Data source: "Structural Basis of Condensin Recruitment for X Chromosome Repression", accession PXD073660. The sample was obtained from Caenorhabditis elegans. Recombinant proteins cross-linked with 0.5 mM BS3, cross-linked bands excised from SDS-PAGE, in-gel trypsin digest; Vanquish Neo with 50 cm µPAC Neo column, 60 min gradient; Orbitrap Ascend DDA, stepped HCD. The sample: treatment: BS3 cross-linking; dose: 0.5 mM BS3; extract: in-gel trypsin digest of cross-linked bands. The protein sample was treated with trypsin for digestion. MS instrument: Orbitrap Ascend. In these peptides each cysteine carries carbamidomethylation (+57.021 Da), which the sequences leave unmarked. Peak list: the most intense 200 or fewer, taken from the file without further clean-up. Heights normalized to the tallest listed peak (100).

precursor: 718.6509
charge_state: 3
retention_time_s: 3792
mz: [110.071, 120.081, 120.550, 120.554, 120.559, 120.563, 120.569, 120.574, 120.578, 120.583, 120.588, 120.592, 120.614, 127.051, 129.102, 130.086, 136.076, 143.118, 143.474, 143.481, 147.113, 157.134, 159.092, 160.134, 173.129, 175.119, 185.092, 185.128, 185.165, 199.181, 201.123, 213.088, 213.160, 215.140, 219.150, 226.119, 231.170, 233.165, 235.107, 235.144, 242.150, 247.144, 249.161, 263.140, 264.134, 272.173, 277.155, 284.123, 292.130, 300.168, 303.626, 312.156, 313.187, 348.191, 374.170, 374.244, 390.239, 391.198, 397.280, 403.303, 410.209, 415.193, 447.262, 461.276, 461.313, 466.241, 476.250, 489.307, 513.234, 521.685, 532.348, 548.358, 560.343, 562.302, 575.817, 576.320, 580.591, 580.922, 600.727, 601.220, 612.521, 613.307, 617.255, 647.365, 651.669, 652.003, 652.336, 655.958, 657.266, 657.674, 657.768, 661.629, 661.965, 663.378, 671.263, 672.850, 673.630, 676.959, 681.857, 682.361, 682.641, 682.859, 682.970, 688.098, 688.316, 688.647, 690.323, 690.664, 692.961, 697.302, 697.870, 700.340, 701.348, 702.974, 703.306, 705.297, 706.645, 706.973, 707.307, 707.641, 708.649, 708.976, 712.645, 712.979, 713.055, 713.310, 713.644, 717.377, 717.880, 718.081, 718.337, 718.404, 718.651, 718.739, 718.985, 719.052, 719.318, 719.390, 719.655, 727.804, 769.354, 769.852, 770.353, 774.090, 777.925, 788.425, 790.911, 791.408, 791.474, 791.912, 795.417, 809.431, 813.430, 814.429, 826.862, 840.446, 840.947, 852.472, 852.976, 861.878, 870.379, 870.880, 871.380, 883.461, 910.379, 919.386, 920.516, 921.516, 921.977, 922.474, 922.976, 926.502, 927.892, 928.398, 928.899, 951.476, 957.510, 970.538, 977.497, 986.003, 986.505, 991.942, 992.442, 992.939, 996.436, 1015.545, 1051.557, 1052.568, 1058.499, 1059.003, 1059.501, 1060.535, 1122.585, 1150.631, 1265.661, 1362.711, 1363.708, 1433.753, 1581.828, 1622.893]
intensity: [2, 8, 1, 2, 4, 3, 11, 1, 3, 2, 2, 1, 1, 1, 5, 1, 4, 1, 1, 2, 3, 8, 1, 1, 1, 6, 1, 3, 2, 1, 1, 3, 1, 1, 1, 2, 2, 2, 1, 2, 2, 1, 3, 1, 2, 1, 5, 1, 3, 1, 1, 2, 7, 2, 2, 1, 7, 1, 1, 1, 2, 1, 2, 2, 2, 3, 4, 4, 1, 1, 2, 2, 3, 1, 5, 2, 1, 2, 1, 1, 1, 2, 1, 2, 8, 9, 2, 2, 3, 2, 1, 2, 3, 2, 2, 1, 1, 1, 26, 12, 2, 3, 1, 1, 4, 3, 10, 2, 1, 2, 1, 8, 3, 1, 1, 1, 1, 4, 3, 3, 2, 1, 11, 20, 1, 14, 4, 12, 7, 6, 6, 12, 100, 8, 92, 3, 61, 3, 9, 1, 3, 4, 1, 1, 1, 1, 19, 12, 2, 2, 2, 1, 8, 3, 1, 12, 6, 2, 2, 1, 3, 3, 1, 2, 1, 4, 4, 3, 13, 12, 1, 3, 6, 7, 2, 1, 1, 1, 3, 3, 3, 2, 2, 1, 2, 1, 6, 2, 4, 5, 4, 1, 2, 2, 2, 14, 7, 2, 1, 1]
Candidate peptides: no confident match
Measured neutral mass: 2152.931 Da